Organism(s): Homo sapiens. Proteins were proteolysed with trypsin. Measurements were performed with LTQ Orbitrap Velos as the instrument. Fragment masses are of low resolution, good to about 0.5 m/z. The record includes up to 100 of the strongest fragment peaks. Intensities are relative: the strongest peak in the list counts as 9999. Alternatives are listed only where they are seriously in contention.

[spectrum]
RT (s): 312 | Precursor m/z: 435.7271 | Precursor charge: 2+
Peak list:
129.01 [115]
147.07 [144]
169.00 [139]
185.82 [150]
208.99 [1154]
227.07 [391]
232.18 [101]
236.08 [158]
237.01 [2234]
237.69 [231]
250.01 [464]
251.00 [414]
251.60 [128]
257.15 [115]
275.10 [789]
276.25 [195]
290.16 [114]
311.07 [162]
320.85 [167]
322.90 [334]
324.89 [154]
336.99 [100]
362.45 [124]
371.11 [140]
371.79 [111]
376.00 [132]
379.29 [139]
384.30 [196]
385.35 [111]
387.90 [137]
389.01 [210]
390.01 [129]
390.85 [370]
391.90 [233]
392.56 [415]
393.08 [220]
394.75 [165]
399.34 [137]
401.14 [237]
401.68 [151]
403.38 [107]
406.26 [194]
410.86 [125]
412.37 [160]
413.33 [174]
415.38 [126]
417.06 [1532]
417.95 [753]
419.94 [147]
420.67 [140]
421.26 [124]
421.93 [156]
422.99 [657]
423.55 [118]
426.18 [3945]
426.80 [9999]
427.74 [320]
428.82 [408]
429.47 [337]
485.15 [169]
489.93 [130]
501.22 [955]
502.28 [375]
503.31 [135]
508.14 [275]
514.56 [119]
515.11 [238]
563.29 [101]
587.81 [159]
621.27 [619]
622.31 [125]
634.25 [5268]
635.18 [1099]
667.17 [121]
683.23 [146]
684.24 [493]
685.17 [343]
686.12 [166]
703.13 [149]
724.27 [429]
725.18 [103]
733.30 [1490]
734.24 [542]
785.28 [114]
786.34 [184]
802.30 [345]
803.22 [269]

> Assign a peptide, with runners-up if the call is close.
HVAEAICK (confidence 95%)

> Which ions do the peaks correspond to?
| m/z | ion |
|---|---|
| 208.99 | a_2 |
| 237.01 | b_2 |
| 250.01 | y_2 |
| 417.06 | y_4-17 |
| 426.80 | precursor-18^2+ |
| 508.14 | b_5 |
| 621.27 | b_6 |
| 622.31 | b_6 M+1 |
| 634.25 | y_6 |
| 635.18 | y_6 M+1 |
| 724.27 | b_7 |
| 725.18 | b_7 M+1 |
| 733.30 | y_7 |
| 734.24 | y_7 M+1 |

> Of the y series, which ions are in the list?
y2, y6 and y7.

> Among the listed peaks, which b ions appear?
b2, b5, b6 and b7.

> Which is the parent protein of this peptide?
Apolipoprotein B-100 (APOB, P04114), residues 255 to 262.